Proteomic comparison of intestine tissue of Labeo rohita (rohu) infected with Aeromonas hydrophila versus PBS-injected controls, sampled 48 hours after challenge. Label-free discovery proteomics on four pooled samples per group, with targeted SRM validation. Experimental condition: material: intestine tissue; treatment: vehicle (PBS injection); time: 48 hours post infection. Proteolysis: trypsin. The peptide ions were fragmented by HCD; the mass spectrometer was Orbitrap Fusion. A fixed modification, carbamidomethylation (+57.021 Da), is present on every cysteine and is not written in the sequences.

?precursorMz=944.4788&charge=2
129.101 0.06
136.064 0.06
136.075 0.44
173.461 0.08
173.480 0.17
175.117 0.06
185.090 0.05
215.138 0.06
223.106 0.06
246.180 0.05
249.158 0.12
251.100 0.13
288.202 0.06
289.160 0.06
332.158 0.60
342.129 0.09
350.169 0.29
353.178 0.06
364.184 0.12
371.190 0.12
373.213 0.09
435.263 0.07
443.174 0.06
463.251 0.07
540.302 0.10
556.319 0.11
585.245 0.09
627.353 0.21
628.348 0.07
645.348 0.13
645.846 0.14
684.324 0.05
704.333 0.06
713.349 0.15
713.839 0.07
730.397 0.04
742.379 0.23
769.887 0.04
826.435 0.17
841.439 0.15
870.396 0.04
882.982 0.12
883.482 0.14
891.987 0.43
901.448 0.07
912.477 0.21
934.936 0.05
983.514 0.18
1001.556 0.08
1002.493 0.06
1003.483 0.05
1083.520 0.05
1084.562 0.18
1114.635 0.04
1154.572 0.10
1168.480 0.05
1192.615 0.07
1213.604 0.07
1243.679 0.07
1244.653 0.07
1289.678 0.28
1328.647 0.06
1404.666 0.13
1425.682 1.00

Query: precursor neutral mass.
Computed: 1886.943 Da. Method: (m/z − 1.00728) × 2.

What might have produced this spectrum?
VSYIPDETAAVDAPAVGGR
Assignment confidence: very high, 99%

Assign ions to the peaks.
Y immonium (136.075) | y1 (175.117) | SY-CO internal (223.106) | SY internal (251.100) | y3 (289.160) | b3-H2O (332.158) | PDE internal (342.129) | b3 (350.169) | SYI internal (364.184) | PDET internal (443.174) | b4 (463.251) | y6 (556.319) | PDETAA internal (585.245) | y7 (627.353) | y15-H2O^2+ (704.333) | y15^2+ (713.349) | y8 (742.379) | y16^2+ (769.887) | y9 (841.439) | y10 (912.477) | y11 (983.514) | y12 (1084.562) | y13 (1213.604) | y14 (1328.647) | y15 (1425.682)

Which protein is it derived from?
Insulin-like growth factor 2 mRNA-binding 3 isoform X2 (ROHU_020824, A0A498NAX1), residues 126 to 144.

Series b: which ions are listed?
b3 and b4.

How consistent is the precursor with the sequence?
m/z (calc) = 944.4760; error = +3.0 ppm.